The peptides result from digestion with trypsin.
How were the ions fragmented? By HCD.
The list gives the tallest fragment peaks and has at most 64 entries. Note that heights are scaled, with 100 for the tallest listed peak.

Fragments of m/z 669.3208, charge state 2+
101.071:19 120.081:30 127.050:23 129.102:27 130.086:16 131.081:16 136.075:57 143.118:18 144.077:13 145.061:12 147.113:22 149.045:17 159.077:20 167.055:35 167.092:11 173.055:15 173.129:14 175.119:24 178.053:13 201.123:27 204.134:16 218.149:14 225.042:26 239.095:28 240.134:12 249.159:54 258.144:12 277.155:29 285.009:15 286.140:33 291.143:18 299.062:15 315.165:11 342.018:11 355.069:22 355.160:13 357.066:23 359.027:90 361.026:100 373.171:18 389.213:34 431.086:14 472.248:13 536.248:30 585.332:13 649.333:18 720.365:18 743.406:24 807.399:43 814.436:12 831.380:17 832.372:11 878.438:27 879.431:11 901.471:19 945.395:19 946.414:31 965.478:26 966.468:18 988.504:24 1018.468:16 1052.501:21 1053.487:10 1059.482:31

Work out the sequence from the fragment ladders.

The uncharged mass of the precursor at m/z 669.3208 (2+) is 1336.627 Da.

Starting from water plus a proton (19.018), the y series reads from the C-terminus:
y1 147.113: +128.095 = K
y2 218.149: +71.036 = A
y4 389.213: +171.064 = a mass that would fit G + N
y5 536.248: +147.035 = M(+15.99)
y6 649.333: +113.085 = L/I
y7 720.365: +71.032 = A
y8 807.399: +87.034 = S
y9 878.438: +71.039 = A
y10 965.478: +87.040 = S
y11 1052.501: +87.023 = S
Taking the last y ion from MH+ leaves 285.13 = a mass that would fit E + R, or V + W

Reading from the N-terminal end, the b series starts at a proton (1.007):
b2 173.055: +172.048 = a mass that would fit D + G
b3 286.140: +113.085 = L/I
b4 373.171: +87.031 = S

Together the steps give [172.048]LSSASALM[Oxidation][171.064]AK, with each open stretch written as its mass. L is written for L/I.

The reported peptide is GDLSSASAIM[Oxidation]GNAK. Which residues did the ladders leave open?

172.048 Da is GD, whose residues add up to 172.048.
171.064 Da is GN, whose residues add up to 171.064.
Whole peptide: calculated 1336.629 Da, measured 1336.627.

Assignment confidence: near certain, 99%
Annotation: 147.113: y1+; 218.149: y2+; 389.213: y4+; 536.248: y5+; 649.333: y6+; 720.365: y7+; 807.399: y8+; 878.438: y9+; 965.478: y10+; 1052.501: y11+; 173.055: b2+; 286.140: b3+; 373.171: b4+; 129.102: y1-H2O+; 130.086: y1-NH3+; 201.123: y2-NH3+; 315.165: y3-NH3+; 472.248: y5-CH4SO+; 585.332: y6-CH4SO+; 743.406: y8-CH4SO+; 814.436: y9-CH4SO+; 901.471: y10-CH4SO+; 988.504: y11-CH4SO+; 355.160: b4-H2O+; 145.061: a2+; 258.144: a3+